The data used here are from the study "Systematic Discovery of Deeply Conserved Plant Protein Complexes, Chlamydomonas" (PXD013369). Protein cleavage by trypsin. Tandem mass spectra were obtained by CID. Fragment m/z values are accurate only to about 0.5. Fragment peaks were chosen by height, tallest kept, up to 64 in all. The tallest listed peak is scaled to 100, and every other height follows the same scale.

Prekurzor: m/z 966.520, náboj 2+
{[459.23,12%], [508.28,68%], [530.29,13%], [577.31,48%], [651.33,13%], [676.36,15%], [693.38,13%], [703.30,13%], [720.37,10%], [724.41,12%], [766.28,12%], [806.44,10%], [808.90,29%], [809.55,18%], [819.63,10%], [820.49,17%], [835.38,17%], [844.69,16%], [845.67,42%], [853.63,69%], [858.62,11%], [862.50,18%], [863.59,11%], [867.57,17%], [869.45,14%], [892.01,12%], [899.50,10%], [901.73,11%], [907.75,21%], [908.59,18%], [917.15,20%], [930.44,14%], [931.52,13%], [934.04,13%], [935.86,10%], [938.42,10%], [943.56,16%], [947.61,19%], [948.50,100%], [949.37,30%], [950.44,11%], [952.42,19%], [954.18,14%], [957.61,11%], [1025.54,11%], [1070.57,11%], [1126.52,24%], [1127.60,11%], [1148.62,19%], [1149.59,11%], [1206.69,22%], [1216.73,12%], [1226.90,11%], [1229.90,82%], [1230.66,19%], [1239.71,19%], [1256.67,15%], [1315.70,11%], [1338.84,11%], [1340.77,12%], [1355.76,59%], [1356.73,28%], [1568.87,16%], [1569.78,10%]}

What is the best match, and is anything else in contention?
LLHNNTLTYWVPAYVK
Est. probability: 0.99

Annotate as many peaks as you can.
{"853.63": "y14²⁺", "1355.76": "b11", "577.31": "y5", "1356.73": "b11 M+1", "1126.52": "y9", "1239.71": "y10", "862.50": "y7", "1568.87": "y13", "1256.67": "b10", "676.36": "b6-NH3 or y6", "693.38": "b6", "1340.77": "y11", "863.59": "y7 M+1", "1127.60": "y9 M+1", "957.61": "prec-H2O²⁺", "1025.54": "y8", "1070.57": "b9", "1569.78": "y13 M+1", "806.44": "b7"}

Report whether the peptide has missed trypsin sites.
No site was missed.